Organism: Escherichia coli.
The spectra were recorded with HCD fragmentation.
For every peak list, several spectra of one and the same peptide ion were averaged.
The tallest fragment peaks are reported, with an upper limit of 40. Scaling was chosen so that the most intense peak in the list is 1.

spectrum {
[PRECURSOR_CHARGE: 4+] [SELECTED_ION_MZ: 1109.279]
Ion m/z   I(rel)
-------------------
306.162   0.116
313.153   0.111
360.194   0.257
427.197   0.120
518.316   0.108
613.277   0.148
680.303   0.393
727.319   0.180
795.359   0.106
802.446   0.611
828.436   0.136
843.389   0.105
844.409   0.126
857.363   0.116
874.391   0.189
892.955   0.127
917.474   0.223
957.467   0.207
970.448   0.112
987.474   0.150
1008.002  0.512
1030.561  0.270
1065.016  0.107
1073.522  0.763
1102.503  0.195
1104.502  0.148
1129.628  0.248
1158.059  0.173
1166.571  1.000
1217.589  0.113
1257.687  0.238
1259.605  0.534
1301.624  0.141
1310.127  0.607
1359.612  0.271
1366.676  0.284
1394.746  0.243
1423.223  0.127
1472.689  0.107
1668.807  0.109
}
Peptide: VMPQSNWNFLDQELLTWWMTEENFHQVIDHFLVMR (0.99)
Elemental formula: C204H293N51O55S3; Bonds covered: 20 of 34; Residues the ladder does not order: V1-W7, N8-F9, D11-E13, T20-E21, N23-F24, H30-F31, L32-V33, M34-R35
Annotation: 306.162 is y2, 313.153 is internal-PQS, 427.197 is internal-PQSN, 518.316 is y4, 613.277 is internal-PQSNW, 727.319 is internal-PQSNWN, 802.446 is y6, 828.436 is y13²⁺, 843.389 is b7, 892.955 is y14²⁺, 917.474 is y7, 1008.002 is y16²⁺, 1030.561 is y8, 1065.016 is y17-NH3²⁺, 1073.522 is y17²⁺, 1104.502 is b9, 1129.628 is y9, 1158.059 is y18-NH3²⁺, 1166.571 is y18²⁺, 1217.589 is b10, 1257.687 is y10, 1259.605 is y19²⁺, 1301.624 is y20-NH3²⁺, 1310.127 is y20²⁺, 1366.676 is y21²⁺, 1394.746 is y11, 1423.223 is y22²⁺